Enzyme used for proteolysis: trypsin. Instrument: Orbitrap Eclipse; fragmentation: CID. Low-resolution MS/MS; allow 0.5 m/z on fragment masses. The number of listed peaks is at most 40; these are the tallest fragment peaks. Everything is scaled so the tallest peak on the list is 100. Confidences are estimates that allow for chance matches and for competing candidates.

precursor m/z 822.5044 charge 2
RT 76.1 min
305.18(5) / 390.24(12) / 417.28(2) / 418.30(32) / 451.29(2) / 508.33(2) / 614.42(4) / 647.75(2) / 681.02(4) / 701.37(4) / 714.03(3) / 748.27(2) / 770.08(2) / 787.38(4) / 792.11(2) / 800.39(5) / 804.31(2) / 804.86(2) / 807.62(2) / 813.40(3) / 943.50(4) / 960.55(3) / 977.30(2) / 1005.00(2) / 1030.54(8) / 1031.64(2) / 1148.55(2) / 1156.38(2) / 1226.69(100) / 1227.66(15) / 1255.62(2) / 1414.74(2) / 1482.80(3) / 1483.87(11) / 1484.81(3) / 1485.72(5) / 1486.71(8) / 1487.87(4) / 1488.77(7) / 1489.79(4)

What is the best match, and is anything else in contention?
[+304.2071]-LPVSGTTPVVTLR - very high

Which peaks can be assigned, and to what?
943.50 (y9+), 1030.54 (y10+), 1226.69 (y12+), 418.30 (b1+), 614.42 (b3+), 701.37 (b4+), 960.55 (b7+), 1255.62 (b10+), 390.24 (a1+), 813.40 (prec-H2O++), 1031.64 (y10+ 13C), 1227.66 (y12+ 13C)

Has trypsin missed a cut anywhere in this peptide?
None.

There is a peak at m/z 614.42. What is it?
It is b3+ at m/z 614.42: the first 3 residues (LPV), charge 1+.

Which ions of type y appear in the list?
y9, y10 and y12.

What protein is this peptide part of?
Threonine synthase (KY5_5473, A0A291QFK9), residues 16 to 28.